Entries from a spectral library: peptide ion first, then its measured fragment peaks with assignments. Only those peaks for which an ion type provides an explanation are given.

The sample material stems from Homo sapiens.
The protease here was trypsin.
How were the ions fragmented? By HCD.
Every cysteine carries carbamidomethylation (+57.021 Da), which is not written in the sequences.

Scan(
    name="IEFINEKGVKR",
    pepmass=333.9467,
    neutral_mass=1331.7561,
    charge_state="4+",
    mass_to_charge=[120.0809,175.1188,215.1388,216.0978,226.0821,228.1342,243.1337,244.0930,285.6886,294.2030,303.2133,315.1947,349.7188,358.7238,364.2162,406.7398,407.2320,415.7454,459.3032,463.7760,472.2874,545.8226,587.3989,716.4390,830.4788],
    ab=[45,21,18,6,4,6,15,7,5,14,11,6,20,16,11,4,47,100,48,11,55,8,24,10,5],
    assignment=["F immonium","y1","a2","internal-NE-CO","internal-NE-H2O","internal-IN","b2","internal-NE","y5-NH3++","y5++","y2","y8+++","y6-H2O++","y6++","y9+++","y7-H2O++","y10+++","y7++","y4","y8-NH3++","y8++","y9++","y5","y6","y7"]
)
Match confidence: 0.99